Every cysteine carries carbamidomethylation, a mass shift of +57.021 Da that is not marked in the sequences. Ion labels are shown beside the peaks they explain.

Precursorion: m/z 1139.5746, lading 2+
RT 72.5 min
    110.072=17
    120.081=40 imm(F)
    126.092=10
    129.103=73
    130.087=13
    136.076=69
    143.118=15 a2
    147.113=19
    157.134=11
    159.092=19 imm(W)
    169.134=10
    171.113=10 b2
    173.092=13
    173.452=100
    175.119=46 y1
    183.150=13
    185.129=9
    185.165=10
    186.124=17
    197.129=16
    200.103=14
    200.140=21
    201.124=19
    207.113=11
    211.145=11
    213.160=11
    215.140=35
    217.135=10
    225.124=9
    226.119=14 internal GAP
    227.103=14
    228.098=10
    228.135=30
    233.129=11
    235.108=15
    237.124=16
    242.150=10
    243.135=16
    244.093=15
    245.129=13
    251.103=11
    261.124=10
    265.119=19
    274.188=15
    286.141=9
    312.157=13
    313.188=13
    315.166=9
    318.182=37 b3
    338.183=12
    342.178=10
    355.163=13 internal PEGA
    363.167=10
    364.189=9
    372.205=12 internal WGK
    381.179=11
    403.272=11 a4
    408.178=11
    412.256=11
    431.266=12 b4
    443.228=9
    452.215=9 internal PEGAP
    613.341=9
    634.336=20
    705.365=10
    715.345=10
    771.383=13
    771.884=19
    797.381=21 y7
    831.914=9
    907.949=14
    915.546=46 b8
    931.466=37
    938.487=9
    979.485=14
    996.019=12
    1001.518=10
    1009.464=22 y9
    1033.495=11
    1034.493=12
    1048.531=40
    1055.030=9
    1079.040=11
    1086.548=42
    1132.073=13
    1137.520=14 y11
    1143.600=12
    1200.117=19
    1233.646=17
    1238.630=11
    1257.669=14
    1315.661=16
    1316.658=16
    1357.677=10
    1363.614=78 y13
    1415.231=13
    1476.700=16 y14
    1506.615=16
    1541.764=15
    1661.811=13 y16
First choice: GLFLWGKLPEGAPDSATFTDR - 0.99
Theoretical neutral mass: 2277.1430 Da
Matched intensity: 25%
Measured neutral mass: 2277.135 Da
Residues whose order the peaks leave open: G1-L2, G6-K7, P9-E10, G11-A12, P13-D14, S15-D20

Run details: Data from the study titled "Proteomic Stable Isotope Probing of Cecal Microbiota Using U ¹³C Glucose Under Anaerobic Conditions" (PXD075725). Sample details: organism: mouse cecal microbiota; treatment: 100% U-13C glucose labelling; medium: deoxygenated M9 medium with 0.3 g/L sodium thioglycolate; setting: anaerobic incubation. Proteins were digested with trypsin. For these measurements the instrument was Orbitrap Fusion Lumos and fragmentation was done by HCD.